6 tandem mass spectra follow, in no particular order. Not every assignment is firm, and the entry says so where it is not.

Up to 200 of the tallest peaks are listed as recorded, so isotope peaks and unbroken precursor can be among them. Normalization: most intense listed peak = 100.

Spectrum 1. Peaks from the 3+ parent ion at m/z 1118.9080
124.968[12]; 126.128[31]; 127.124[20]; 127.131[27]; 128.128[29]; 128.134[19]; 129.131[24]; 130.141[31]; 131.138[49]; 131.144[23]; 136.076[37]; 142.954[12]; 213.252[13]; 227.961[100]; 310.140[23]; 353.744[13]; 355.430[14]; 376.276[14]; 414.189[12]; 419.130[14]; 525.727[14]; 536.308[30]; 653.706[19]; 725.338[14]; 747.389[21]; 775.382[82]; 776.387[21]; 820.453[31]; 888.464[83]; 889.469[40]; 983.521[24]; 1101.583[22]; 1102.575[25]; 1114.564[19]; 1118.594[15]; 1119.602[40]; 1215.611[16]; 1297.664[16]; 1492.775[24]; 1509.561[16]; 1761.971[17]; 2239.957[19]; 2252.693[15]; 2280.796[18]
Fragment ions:
y1	376.276
y2	536.308
y5	820.453
y6	983.521
y12	1492.775
b4	775.382
b5	888.464
b7	1114.564
b8	1215.611
a4	747.389
immonium Y	136.076
reporter ion	126.128
reporter ion	127.124
reporter ion	127.131
reporter ion	128.128
reporter ion	128.134
reporter ion	129.131
reporter ion	130.141
reporter ion	131.138
reporter ion	131.144
b4 iso1	776.387
b5 iso1	889.469
Interpretation: [TMT6plex]-TEWEIPETYQNLQPVGQGAYGQVC[Carbamidomethyl]K[TMT6plex] with an M+1 precursor
Confidence in the match: good
Matched intensity: 60% | Bonds covered: 9 of 24

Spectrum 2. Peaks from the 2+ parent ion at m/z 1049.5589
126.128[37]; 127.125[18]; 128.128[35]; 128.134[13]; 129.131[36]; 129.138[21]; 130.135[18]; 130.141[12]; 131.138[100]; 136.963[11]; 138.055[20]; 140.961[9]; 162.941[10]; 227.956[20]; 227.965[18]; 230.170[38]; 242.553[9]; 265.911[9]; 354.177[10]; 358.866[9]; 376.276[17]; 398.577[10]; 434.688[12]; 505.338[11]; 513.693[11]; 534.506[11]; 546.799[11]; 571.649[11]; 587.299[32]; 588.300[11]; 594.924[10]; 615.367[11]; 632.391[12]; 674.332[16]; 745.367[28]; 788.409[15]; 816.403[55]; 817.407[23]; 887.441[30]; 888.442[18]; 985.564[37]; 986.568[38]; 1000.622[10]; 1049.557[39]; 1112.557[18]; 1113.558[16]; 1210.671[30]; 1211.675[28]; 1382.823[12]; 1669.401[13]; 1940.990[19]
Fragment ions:
y1	376.276
y3	632.391
y6	985.564
y8	1210.671
b4	587.299
b5	674.332
b6	745.367
b7	816.403
b8	887.441
b10	1112.557
y3-NH3	615.367
a7	788.409
int. QPQ	354.177
cleaved tag	230.170
reporter ion	126.128
reporter ion	127.125
reporter ion	128.128
reporter ion	128.134
reporter ion	129.131
reporter ion	129.138
reporter ion	130.135
reporter ion	130.141
reporter ion	131.138
b4 iso1	588.300
b7 iso1	817.407
b8 iso1	888.442
y6 iso1	986.568
b10 iso1	1113.558
y8 iso1	1211.675
Interpretation: [TMT6plex]-GGQDSAAAPQPQQQQK[TMT6plex] with an M+1 precursor
Confidence in the match: firm
Matched intensity: 72% | Bonds covered: 8 of 15

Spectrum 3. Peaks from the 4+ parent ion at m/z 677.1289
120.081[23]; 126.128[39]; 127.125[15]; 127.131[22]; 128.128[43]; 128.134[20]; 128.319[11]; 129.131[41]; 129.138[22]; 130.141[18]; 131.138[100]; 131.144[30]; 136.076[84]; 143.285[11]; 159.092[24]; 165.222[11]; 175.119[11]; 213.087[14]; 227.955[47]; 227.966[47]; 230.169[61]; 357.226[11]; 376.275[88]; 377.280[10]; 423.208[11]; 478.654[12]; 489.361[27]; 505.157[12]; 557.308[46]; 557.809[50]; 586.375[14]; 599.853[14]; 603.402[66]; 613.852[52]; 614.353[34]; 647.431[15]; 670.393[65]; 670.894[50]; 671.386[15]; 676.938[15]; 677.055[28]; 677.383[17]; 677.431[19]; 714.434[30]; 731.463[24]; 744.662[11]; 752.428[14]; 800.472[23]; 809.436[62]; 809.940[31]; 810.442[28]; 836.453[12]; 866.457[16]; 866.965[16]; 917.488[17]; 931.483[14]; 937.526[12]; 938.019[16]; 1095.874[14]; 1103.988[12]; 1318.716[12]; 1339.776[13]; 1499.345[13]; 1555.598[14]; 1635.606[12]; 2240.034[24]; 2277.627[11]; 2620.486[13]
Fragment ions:
y1	376.275
y2	489.361
y3	603.402
y4	731.463
b7^2+	557.308
b8^2+	613.852
b9	1339.776
b9^2+	670.393
b11^2+	809.436
b12^2+	866.457
y3-NH3	586.375
y4-NH3	714.434
immonium Y	136.076
cleaved tag	230.169
reporter ion	126.128
reporter ion	127.125
reporter ion	127.131
reporter ion	128.128
reporter ion	128.134
reporter ion	129.131
reporter ion	129.138
reporter ion	130.141
reporter ion	131.138
reporter ion	131.144
y1 iso1	377.280
b7^2+ iso1	557.809
b8^2+ iso1	614.353
b9^2+ iso1	670.894
b11^2+ iso1	809.940
b11^2+ iso2	810.442
b12^2+ iso1	866.965
Interpretation: [TMT6plex]-INREEIELLYDNEIQNLK[TMT6plex] with an M+1 precursor
Confidence in the match: firm
Matched intensity: 67% | Bonds covered: 9 of 17

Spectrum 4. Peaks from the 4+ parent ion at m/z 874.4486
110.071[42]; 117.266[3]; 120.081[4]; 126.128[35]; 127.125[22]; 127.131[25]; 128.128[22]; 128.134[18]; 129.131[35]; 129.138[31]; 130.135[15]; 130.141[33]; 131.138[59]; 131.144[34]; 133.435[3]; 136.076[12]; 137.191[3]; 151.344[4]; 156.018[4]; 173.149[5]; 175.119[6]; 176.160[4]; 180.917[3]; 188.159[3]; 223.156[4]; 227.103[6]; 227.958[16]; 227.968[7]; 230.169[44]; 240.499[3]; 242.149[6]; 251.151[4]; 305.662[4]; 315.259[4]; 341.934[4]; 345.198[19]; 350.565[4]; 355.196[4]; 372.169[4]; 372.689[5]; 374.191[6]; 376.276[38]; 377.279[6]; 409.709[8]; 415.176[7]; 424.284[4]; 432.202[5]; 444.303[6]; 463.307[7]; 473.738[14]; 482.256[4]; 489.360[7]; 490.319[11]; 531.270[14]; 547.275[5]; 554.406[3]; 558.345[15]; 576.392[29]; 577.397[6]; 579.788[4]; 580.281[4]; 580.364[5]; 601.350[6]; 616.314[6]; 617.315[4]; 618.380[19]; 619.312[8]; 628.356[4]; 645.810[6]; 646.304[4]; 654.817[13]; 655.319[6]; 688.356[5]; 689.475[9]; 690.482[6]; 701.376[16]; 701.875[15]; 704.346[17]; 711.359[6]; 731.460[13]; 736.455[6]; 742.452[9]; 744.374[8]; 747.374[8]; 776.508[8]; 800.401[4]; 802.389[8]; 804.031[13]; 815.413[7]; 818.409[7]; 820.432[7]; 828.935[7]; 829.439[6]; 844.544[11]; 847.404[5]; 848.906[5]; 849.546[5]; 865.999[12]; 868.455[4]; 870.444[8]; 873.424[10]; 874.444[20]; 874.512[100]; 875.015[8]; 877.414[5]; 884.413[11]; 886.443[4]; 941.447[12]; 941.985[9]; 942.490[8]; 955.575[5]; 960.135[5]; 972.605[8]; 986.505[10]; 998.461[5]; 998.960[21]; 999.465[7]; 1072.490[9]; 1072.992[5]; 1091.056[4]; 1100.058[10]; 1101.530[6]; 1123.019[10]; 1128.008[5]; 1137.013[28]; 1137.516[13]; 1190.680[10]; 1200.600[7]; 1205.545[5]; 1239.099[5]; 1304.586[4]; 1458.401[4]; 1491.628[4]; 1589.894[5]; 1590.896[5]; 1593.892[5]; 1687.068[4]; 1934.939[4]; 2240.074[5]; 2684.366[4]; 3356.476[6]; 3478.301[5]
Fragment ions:
y1	376.276
y2	489.360
y3	576.392
y4	689.475
y5	776.508
b1	345.198
b4	704.346
b8^2+	701.376
b11^2+	828.935
b13^2+	941.985
b12-H2O^2+	868.455
immonium F	120.081
immonium Y	136.076
cleaved tag	230.169
reporter ion	126.128
reporter ion	127.125
reporter ion	127.131
reporter ion	128.128
reporter ion	128.134
reporter ion	129.131
reporter ion	129.138
reporter ion	130.135
reporter ion	130.141
reporter ion	131.138
reporter ion	131.144
y1 iso1	377.279
y3 iso1	577.397
y4 iso1	690.482
b8^2+ iso1	701.875
b11^2+ iso1	829.439
b13^2+ iso1	942.490
Interpretation: [TMT6plex]-DPFDEPNK[TMT6plex]PGTPEVTDYDN[Deamidated]QSISLK[TMT6plex]
Confidence in the match: fair
Also possible: [TMT6plex]-DPFDEPNK[TMT6plex]PGTPEVTDYDNQ[Deamidated]SISLK[TMT6plex] [speculative]; [TMT6plex]-DPFDEPNK[TMT6plex]PGTPEVTDYDNQSISLK[TMT6plex] with an M+1 precursor [speculative]
Either deamidation, or the instrument picked a heavier isotope.

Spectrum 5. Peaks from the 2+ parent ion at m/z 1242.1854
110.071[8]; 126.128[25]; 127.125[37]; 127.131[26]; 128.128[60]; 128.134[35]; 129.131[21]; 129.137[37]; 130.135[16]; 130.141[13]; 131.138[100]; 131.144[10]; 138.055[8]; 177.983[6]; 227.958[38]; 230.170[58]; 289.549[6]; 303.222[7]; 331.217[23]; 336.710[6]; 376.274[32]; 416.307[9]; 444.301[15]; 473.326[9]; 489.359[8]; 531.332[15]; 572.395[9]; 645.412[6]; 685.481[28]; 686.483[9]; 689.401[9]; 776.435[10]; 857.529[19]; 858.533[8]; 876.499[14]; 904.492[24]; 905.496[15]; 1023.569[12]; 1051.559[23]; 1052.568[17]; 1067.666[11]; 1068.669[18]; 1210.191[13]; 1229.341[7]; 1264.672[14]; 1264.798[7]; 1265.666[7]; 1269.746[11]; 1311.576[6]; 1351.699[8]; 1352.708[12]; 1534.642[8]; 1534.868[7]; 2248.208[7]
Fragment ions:
y1	376.274
y2	489.359
b1	331.217
b2	444.301
b3	531.332
b5	689.401
b6	776.435
b7	904.492
b8	1051.559
b10	1264.672
b11	1351.699
y3-CH4SO	572.395
y4-CH4SO	685.481
y6-CH4SO	857.529
y8-CH4SO	1067.666
a1	303.222
a2	416.307
a7	876.499
a8	1023.569
cleaved tag	230.170
reporter ion	126.128
reporter ion	127.125
reporter ion	127.131
reporter ion	128.128
reporter ion	128.134
reporter ion	129.131
reporter ion	129.137
reporter ion	130.135
reporter ion	130.141
reporter ion	131.138
reporter ion	131.144
y4-CH4SO iso1	686.483
y6-CH4SO iso1	858.533
b7 iso1	905.496
b8 iso1	1052.568
y8-CH4SO iso1	1068.669
b10 iso1	1265.666
b11 iso1	1352.708
Interpretation: [TMT6plex]-TISTGSQFVNSPIGDLM[Oxidation]IK[TMT6plex] with an M+1 precursor
Confidence in the match: good
Also possible: [TMT6plex]-TISTGSQFVNSP[Oxidation]IGDLMIK[TMT6plex] with an M+1 precursor [speculative]
The fragments leave the site open.
Matched intensity: 84% | Bonds covered: 11 of 18

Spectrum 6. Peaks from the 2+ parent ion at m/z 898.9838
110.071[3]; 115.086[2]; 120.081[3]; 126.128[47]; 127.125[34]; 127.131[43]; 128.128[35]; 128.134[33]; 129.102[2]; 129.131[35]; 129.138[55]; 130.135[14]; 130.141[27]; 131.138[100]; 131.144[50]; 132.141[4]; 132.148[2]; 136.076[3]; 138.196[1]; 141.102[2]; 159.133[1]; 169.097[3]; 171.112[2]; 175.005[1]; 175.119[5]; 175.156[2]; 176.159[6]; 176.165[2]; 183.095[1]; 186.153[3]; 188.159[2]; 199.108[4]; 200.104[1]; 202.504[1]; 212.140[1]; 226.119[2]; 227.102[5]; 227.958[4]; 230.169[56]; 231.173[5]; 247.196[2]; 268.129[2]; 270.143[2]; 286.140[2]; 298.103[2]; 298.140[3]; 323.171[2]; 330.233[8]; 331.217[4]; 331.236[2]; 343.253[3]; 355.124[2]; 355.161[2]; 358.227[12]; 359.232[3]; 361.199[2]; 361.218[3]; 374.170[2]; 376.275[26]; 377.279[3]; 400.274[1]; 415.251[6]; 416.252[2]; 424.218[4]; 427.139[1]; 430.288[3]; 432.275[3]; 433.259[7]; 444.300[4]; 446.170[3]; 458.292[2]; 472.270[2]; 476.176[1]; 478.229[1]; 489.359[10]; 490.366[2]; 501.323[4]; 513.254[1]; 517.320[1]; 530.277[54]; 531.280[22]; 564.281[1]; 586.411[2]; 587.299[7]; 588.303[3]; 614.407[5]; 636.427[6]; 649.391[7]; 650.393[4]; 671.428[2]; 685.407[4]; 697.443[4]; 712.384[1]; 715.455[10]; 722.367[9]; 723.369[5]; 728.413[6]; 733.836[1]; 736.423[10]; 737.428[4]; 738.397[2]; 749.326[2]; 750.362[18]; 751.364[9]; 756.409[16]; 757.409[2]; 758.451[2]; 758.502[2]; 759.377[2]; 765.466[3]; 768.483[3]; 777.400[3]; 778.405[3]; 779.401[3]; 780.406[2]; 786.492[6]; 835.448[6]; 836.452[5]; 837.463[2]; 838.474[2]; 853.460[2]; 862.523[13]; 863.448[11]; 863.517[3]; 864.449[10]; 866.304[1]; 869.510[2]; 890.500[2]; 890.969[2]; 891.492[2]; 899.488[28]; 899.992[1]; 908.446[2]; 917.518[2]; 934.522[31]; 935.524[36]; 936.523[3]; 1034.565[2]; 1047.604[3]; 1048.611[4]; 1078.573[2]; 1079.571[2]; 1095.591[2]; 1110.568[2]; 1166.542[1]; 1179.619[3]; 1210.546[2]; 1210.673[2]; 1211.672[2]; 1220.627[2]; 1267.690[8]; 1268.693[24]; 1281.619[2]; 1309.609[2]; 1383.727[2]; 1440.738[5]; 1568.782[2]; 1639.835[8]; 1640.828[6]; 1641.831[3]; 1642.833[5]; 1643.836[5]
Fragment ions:
y1	376.275
y2	489.359
y3	649.391
y4	736.423
y6	934.522
y7	1047.604
y8	1210.673
y9	1267.690
b1	358.227
b2	415.251
b3	530.277
b4	587.299
b5	750.362
b6	863.448
b3-NH3	513.254
a1	330.233
a5	722.367
a6	835.448
int. PTS-H2O	268.129
int. PTS	286.140
int. PTSC[Carbamidomethyl]	446.170
immonium Y	136.076
cleaved tag	230.169
reporter ion	126.128
reporter ion	127.125
reporter ion	127.131
reporter ion	128.128
reporter ion	128.134
reporter ion	129.131
reporter ion	129.138
reporter ion	130.135
reporter ion	130.141
reporter ion	131.138
reporter ion	131.144
reporter ion iso1	132.141
reporter ion iso1	132.148
cleaved tag iso1	231.173
a1 iso1	331.236
b1 iso1	359.232
y1 iso1	377.279
b2 iso1	416.252
y2 iso1	490.366
b3 iso1	531.280
b4 iso1	588.303
y3 iso1	650.393
a5 iso1	723.369
y4 iso1	737.428
b5 iso1	751.364
a6 iso1	836.452
a6 iso2	837.463
a6 iso3	838.474
b6 iso1	864.449
y6 iso1	935.524
y6 iso2	936.523
y8 iso1	1211.672
Interpretation: [TMT6plex]-QGN[Deamidated]GYIPTSC[Carbamidomethyl]LK[TMT6plex]
Confidence in the match: firm
Matched intensity: 71% | Bonds covered: 10 of 11

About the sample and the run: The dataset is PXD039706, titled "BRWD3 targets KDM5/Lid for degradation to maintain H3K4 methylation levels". This one is from Drosophila melanogaster. Digestion enzyme: trypsin. For these measurements the instrument was Orbitrap Fusion and fragmentation was done by HCD.